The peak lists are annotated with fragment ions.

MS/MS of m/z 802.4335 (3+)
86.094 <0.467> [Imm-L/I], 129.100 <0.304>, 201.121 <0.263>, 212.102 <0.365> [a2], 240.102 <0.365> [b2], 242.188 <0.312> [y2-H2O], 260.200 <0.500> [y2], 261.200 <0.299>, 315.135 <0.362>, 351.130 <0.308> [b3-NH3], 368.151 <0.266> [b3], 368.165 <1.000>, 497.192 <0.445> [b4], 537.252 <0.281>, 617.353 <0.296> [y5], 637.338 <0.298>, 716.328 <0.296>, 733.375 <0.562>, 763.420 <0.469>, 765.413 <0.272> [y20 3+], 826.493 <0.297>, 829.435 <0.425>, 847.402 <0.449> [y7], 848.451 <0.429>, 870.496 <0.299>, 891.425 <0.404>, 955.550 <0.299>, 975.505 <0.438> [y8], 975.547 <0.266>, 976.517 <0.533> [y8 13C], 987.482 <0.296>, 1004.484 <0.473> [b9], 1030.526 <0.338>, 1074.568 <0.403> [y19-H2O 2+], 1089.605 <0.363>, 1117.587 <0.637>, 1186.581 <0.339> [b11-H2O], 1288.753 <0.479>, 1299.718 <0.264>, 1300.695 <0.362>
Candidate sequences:
* (pyro)-QQQEGLSHLISIIKDDLEDIK | very likely, 90%
Mods: cyclisation to pyroglutamate on the N-terminus | Elemental formula: C105H173N27O37 | Monoisotopic mass: 2404.2486 Da | Error: +12.5 ppm | Cleavages seen: 9 of 20 | Observed mass: 2404.279 Da | Order not fixed by the main ion series: G5-L9, I10-I13, L17-D19, I20-K21

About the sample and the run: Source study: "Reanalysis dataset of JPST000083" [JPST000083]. The sample is from Homo sapiens. Experimental condition: strain: 414C2 induced pluripotent stem cell line; material: cells. Proteolytic enzyme: trypsin. Mass spectrometer used: TripleTOF 5600.